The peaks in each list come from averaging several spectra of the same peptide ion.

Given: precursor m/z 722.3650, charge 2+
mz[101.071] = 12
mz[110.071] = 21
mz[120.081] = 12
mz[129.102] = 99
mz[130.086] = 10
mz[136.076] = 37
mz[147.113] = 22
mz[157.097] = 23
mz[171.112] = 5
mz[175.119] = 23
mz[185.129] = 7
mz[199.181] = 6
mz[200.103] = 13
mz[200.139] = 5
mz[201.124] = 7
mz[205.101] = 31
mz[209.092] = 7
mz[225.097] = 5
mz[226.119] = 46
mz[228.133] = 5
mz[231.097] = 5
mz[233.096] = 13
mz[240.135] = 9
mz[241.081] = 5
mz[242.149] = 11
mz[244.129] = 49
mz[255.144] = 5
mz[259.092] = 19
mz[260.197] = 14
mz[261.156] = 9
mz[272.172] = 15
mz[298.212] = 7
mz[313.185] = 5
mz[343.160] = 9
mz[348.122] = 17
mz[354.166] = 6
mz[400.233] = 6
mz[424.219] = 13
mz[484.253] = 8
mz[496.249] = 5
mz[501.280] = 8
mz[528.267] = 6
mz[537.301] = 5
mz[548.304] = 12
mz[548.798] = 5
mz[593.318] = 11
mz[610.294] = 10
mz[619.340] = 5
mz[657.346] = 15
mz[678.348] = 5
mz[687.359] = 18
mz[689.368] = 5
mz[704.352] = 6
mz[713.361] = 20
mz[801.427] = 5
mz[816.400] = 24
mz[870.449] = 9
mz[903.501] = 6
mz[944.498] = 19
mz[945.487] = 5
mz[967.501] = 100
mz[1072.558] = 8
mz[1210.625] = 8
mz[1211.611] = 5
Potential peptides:
1. EELQKEWTQPR, 99%
PTMs: none
Elemental formula: C63H98N18O21
Protein match: Isocitrate lyase (aceA, P0A9G6)
Protein's organism: Escherichia coli
Order not shown by the fragments: none
Assigned peaks:
mz[101.071] = 12 <Imm-Q>
mz[110.071] = 21 <?>
mz[120.081] = 12 <?>
mz[129.102] = 99 <?>
mz[130.086] = 10 <?>
mz[136.076] = 37 <?>
mz[147.113] = 22 <?>
mz[157.097] = 23 <?>
mz[171.112] = 5 <?>
mz[175.119] = 23 <y1+>
mz[185.129] = 7 <?>
mz[199.181] = 6 <?>
mz[200.103] = 13 <?>
mz[200.139] = 5 <?>
mz[201.124] = 7 <?>
mz[205.101] = 31 <?>
mz[209.092] = 7 <?>
mz[225.097] = 5 <?>
mz[226.119] = 46 <?>
mz[228.133] = 5 <?>
mz[231.097] = 5 <a2+>
mz[233.096] = 13 <?>
mz[240.135] = 9 <?>
mz[241.081] = 5 <b2-H2O+>
mz[242.149] = 11 <?>
mz[244.129] = 49 <?>
mz[255.144] = 5 <y2-NH3+>
mz[259.092] = 19 <b2+>
mz[260.197] = 14 <?>
mz[261.156] = 9 <?>
mz[272.172] = 15 <y2+>
mz[298.212] = 7 <?>
mz[313.185] = 5 <?>
mz[343.160] = 9 <?>
mz[348.122] = 17 <?>
mz[354.166] = 6 <b3-H2O+>
mz[400.233] = 6 <y3+>
mz[424.219] = 13 <?>
mz[484.253] = 8 <y4-NH3+>
mz[496.249] = 5 <?>
mz[501.280] = 8 <y4+>
mz[528.267] = 6 <y8-NH3++>
mz[537.301] = 5 <?>
mz[548.304] = 12 <?>
mz[548.798] = 5 <?>
mz[593.318] = 11 <y9++>
mz[610.294] = 10 <?>
mz[619.340] = 5 <?>
mz[657.346] = 15 <?>
mz[678.348] = 5 <?>
mz[687.359] = 18 <y5+>
mz[689.368] = 5 <?>
mz[704.352] = 6 <?>
mz[713.361] = 20 <p-H2O++>
mz[801.427] = 5 <?>
mz[816.400] = 24 <y6+>
mz[870.449] = 9 <?>
mz[903.501] = 6 <?>
mz[944.498] = 19 <y7+>
mz[945.487] = 5 <y7+ M+1>
mz[967.501] = 100 <?>
mz[1072.558] = 8 <y8+>
mz[1210.625] = 8 <?>
mz[1211.611] = 5 <?>

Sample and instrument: organism=Escherichia coli. The spectra were recorded with HCD fragmentation.